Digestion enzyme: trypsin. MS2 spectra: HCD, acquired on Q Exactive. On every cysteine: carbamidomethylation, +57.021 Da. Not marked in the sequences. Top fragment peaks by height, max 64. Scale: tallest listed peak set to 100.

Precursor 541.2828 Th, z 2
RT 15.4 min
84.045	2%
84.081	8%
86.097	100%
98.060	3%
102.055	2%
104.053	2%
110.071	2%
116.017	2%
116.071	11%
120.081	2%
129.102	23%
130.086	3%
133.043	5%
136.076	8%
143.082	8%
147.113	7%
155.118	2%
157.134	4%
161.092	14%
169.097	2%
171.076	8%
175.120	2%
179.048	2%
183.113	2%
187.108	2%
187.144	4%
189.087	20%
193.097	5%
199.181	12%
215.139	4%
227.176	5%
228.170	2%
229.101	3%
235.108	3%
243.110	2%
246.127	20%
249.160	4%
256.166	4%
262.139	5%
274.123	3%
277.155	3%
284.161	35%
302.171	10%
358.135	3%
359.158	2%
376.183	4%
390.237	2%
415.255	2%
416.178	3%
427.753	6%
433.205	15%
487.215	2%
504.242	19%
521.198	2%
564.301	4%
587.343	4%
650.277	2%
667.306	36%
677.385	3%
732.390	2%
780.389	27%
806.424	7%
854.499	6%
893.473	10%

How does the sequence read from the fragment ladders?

A precursor at m/z 541.2828 with charge 2+ means a neutral mass of 1080.551 Da.

We read the y series from the C-terminus, starting from water plus a proton (19.018):
y1 147.113: +128.095 = K
y2 262.139: +115.026 = D
y3 376.183: +114.044 = N
y4 433.205: +57.022 = G
y5 504.242: +71.037 = A
y6 667.306: +163.064 = Y
y7 780.389: +113.083 = L/I
y8 893.473: +113.084 = L/I
From the final y ion to the whole peptide (MH+): 188.09 = a gap that could be S + T

b series from the N-terminal end, starting value H+ (1.007):
b2 189.087: +188.080 = a gap that could be G + M, or S + T
b3 302.171: +113.084 = L/I
b4 415.255: +113.084 = L/I

Together the steps give {188.080}LLYAGNDK, with each open stretch written as its mass. Each L may be isoleucine.

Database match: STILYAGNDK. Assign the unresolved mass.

Gap 188.080 -> ST (188.080)
Peptide mass: 1080.545 Da (calculated).

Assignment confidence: secure
Fragment assignments: 84.08: imm K-NH3 | 86.10: imm L/I | 129.10: y1-H2O | 130.09: y1-NH3 | 136.08: imm Y | 147.11: y1 | 161.09: a2 | 171.08: b2-H2O | 187.14: int. TI-CO | 189.09: b2 | 199.18: int. IL-CO | 215.14: int. TI | 227.18: int. IL | 235.11: int. YA | 243.11: int. AGN | 249.16: int. LY-CO | 262.14: y2 | 277.16: int. LY | 284.16: b3-H2O | 302.17: b3 | 358.14: int. AGND | 359.16: y3-NH3 | 376.18: y3 | 415.26: b4 | 416.18: y4-NH3 | 433.21: y4 | 487.22: y5-NH3 | 504.24: y5 | 650.28: y6-NH3 | 667.31: y6 | 780.39: y7 | 893.47: y8
Likely interfering peptide: CIELSSGSVK, 2+, precursor 540.28. Ions: 274.12: b2 | 390.24: y4 | 564.30: y6 | 677.39: y7 | 806.42: y8